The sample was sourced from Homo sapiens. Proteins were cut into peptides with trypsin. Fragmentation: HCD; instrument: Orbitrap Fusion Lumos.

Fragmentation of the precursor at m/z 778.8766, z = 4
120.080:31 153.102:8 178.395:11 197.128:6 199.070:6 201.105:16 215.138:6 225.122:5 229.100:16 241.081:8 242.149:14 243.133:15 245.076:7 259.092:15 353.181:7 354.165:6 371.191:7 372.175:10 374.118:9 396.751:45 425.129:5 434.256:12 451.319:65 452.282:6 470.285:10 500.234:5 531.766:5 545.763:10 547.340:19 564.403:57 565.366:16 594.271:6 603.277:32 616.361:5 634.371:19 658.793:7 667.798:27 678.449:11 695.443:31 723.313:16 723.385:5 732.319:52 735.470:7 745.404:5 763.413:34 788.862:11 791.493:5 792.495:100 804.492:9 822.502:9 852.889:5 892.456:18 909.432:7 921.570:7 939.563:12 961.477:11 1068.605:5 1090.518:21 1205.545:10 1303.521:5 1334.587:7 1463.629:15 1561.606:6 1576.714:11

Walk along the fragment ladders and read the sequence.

From precursor m/z 778.8766 and charge 4+, the neutral mass comes to 3111.477 Da.

y series, read from the C-terminus, starting from water plus a proton (19.018):
y1 451.319: +432.301 = K(+304.21)
y2 564.403: +113.084 = L/I
y3 695.443: +131.040 = M
y4 792.495: +97.052 = P
y5 939.563: +147.068 = F
y6 1068.605: +129.042 = E
Gap between the last y ion and the whole peptide (MH+): 2043.88 = residues not identified by this step

The b ladder begins at 1.007 (a proton) and is read from the N-terminus:
b1 434.256: +433.249 = E with the terminal +304.21
b2 547.340: +113.084 = L/I
b3 634.371: +87.031 = S
b4 763.413: +129.042 = E
b5 892.456: +129.043 = E
b? 1303.521: +411.065 = residues not identified by this step
b? 1561.606: +258.085 = a gap consistent with E + E

Joining the ladders at b 1561.606 and y 1068.605: 483.28 = residues not identified by this step

Combined: [+304.2071]-ELSEE{411.065}{258.085}{483.28}EFPMLK[+304.2071]. These steps give only the mass of each gap. Leu and Ile weigh the same, so both are written L.

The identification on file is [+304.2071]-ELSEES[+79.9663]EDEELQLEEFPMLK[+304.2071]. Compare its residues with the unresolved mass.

Gap 411.065 -> S[+79.9663]ED (411.068)
Gap 258.085 -> EE (258.085)
Gap 483.28 -> LQLE (483.269)
Total: 3111.474 Da calculated, 3111.477 Da from the precursor.

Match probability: 99%
Matched peaks:
120.080,immonium F
201.105,internal PM-CO
215.138,internal EL-CO
225.122,internal EL-H2O
229.100,internal PM
241.081,internal EE-H2O
242.149,internal LQ
243.133,internal EL
245.076,internal ED
259.092,internal EE
353.181,internal ELQ-H2O
354.165,internal EEL-H2O
371.191,internal ELQ
372.175,internal EEL
374.118,internal EDE
396.751,y4(2+)
434.256,b1
451.319,y1
470.285,y5(2+)
500.234,internal EELQ
547.340,b2
564.403,y2
616.361,b3-H2O
634.371,b3
695.443,y3
745.404,b4-H2O
763.413,b4
792.495,y4
892.456,b5
939.563,y5
961.477,b6-H3PO4
1068.605,y6
1090.518,b7-H3PO4
1205.545,b8-H3PO4
1303.521,b8
1334.587,b9-H3PO4
1463.629,b10-H3PO4
1561.606,b10
1576.714,b11-H3PO4